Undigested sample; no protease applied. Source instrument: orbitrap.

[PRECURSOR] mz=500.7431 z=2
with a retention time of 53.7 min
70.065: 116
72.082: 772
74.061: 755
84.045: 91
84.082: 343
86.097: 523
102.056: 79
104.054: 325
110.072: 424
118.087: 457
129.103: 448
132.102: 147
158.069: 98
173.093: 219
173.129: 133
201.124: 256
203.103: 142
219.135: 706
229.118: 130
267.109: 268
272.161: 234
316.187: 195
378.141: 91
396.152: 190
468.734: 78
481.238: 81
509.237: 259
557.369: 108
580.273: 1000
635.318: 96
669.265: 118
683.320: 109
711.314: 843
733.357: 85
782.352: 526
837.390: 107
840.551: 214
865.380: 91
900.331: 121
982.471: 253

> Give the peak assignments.
ion	m/z
y1 +V	118.09
y2 +T	219.14
b2 +HE	267.11
b3 +E	396.15
b4 +I	509.24
b5 +A	580.27
b6 +M	711.31
b7 +A	782.35
y2-H2O	201.12
y3-H2O	272.16
b3-H2O	378.14
a4	481.24
a6	683.32
int. AT	173.09
imm. V	72.08
imm. T	74.06
imm. E-H2O	84.05
imm. L/I	86.10
imm. E	102.06
imm. M	104.05
imm. H	110.07

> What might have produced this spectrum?
HEEIAMATV (99%)

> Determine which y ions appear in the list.
y1 and y2.

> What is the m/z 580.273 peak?
The identity of the m/z 580.273 peak is b5: the first 5 residues (HEEIA), charge 1+.